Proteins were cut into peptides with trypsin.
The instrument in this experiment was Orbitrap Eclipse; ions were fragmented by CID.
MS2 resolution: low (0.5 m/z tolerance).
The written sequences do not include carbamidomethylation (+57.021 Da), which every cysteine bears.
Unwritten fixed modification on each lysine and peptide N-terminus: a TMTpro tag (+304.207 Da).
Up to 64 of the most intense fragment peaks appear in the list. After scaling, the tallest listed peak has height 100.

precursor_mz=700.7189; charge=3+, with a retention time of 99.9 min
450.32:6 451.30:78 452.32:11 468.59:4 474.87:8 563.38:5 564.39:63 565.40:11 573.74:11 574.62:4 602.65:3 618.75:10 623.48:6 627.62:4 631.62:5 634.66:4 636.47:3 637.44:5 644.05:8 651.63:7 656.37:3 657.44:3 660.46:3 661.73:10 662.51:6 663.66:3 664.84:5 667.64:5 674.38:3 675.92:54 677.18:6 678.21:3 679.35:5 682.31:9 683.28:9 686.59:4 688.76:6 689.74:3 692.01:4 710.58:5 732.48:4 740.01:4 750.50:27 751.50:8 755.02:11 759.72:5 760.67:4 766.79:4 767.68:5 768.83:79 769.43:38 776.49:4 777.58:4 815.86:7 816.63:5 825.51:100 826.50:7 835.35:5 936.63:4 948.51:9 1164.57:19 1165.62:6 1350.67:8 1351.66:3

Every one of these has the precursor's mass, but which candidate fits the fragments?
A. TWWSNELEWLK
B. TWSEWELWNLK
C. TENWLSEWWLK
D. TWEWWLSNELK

Answer: C
A count of matched b and y ions gives 7 for A, 5 for B, 9 for C and 3 for D.

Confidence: 99%
Assignments: 825.51 [b10(2+)], 768.83 [b9(2+)], 451.30 [y1], 564.39 [y2], 675.92 [b8(2+)], 750.50 [y3], 1164.57 [b7], 452.32 [y1+i], 565.40 [y2+i], 573.74 [b7-18(2+)], 948.51 [b5], 1350.67 [b8], 474.87 [b5(2+)], 751.50 [y3+i], 1165.62 [b7+i], 835.35 [b4], 936.63 [y4], 732.48 [y3-18], 1351.66 [b8+i]